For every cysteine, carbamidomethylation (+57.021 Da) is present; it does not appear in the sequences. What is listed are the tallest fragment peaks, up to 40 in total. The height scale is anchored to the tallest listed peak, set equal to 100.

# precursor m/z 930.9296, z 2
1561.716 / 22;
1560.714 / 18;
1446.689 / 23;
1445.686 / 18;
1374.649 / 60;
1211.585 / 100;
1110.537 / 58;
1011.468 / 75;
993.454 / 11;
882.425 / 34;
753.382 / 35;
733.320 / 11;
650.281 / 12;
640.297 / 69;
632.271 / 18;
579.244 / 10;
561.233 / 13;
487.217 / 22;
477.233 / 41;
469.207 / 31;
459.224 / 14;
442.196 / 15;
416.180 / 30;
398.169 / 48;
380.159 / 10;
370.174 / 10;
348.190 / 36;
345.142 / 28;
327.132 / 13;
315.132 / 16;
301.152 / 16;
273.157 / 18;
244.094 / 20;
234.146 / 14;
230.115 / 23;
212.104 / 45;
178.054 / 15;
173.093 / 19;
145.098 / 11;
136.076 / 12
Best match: ATGADAYTVEELYENSK
Confidence: firm
Next best: none
PTMs: none
Calculated monoisotopic mass: 1859.8425 Da
Error: +1.2 ppm
Backbone bonds with an ion: 14 of 16
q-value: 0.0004
Species: Kuenenia stuttgartiensis
Annotation: 234.146: y2; 348.190: y3; 477.233: y4; 640.297: y5; 753.382: y6; 882.425: y7; 1011.468: y8; 1110.537: y9; 1211.585: y10; 1374.649: y11; 1445.686: y12; 1560.714: y13; 173.093: b2; 230.115: b3; 301.152: b4; 416.180: b5; 487.217: b6; 650.281: b7; 459.224: y4-H2O; 993.454: y8-H2O; 212.104: b3-H2O; 398.169: b5-H2O; 469.207: b6-H2O; 632.271: b7-H2O; 733.320: b8-H2O; 145.098: a2; 273.157: a4; 244.094: internal EN; 315.132: internal GADA; 345.142: internal TGAD; 136.076: immonium Y; 1446.689: y12 iso1; 1561.716: y13 iso1

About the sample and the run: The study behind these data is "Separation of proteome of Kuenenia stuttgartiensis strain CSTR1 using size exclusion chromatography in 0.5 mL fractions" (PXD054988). Organism: Candidatus Kuenenia stuttgartensis. Cell extract of the anammox bacterium Kuenenia stuttgartiensis strain CSTR1 was separated by size exclusion chromatography into 0.5 mL fractions. Each fraction and the crude extract were analysed by shotgun proteomics to map protein elution profiles. Sample details: run type: fraction series; strain: CSTR1; material: cell extract; extract: size exclusion fraction F18 (0.5 mL); fraction: F18. The digestion used trypsin. Note that the data were acquired on Orbitrap Fusion with HCD fragmentation.